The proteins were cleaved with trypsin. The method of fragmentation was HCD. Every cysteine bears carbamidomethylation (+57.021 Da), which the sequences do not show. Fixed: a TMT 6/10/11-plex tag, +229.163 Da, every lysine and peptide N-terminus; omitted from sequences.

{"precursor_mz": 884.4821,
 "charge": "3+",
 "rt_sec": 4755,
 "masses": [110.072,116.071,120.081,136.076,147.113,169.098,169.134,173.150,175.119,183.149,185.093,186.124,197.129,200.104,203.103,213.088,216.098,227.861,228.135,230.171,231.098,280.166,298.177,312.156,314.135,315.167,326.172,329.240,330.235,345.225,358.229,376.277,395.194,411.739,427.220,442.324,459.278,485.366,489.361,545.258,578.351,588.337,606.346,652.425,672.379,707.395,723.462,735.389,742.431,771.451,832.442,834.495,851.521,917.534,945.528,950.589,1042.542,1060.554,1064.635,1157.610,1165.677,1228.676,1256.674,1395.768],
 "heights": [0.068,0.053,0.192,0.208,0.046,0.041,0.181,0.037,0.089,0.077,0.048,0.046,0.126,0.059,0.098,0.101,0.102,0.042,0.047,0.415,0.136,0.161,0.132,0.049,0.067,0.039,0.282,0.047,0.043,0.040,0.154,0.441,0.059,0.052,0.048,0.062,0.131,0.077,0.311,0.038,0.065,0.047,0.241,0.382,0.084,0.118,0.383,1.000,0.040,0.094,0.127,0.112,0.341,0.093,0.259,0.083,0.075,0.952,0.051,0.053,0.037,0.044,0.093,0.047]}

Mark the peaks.
F immonium 120.081 | Y immonium 136.076 | internal PV-CO 169.134 | internal DP-CO 185.093 | internal PV 197.129 | internal QA 200.104 | internal TE-CO 203.103 | internal DP 213.088 | internal TN 216.098 | internal VQ 228.135 | tag ion 230.171 | internal TE 231.098 | internal PVT-H2O 280.166 | internal PVT 298.177 | internal DPV 312.156 | internal TNV 315.167 | internal PID 326.172 | a1 330.235 | b1 358.229 | y1 376.277 | internal PVTE 427.220 | b2 459.278 | y2 489.361 | a3 578.351 | b3-H2O 588.337 | b3 606.346 | y3 652.425 | a4 707.395 | y4 723.462 | b4 735.389 | b5 832.442 | y5-NH3 834.495 | y5 851.521 | a6 917.534 | b6 945.528 | y6 950.589 | b7-H2O 1042.542 | b7 1060.554 | y7 1064.635 | b8 1157.610 | y8 1165.677 | a9 1228.676 | b9 1256.674 | y10 1395.768

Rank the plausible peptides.
QTFEPIDPVTETNVQAYLK
Chance of being right: 99%